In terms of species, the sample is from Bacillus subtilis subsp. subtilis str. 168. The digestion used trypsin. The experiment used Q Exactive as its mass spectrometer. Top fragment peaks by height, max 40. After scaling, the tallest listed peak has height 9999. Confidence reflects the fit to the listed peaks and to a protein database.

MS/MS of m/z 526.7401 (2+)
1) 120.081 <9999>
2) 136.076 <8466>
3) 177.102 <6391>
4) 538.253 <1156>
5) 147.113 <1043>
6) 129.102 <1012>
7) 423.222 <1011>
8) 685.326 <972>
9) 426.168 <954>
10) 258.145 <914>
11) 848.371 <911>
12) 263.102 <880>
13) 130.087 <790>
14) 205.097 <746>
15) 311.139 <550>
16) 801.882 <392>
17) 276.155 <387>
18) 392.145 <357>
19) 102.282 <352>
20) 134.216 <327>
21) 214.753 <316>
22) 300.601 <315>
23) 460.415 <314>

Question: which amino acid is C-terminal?
K (lysine).

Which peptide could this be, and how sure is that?
GFYFDFEK (99%)

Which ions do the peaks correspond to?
[(147.113, "y1"), (276.155, "y2"), (423.222, "y3"), (538.253, "y4"), (685.326, "y5"), (848.371, "y6"), (205.097, "b2"), (129.102, "y1-H2O"), (130.087, "y1-NH3"), (258.145, "y2-H2O"), (177.102, "a2"), (263.102, "int. FD"), (311.139, "int. FY"), (392.145, "int. DFE"), (426.168, "int. YFD"), (120.081, "Imm-F"), (136.076, "Imm-Y")]

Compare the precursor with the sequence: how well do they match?
By calculation the m/z is 526.7398, which means an error of +0.5 ppm.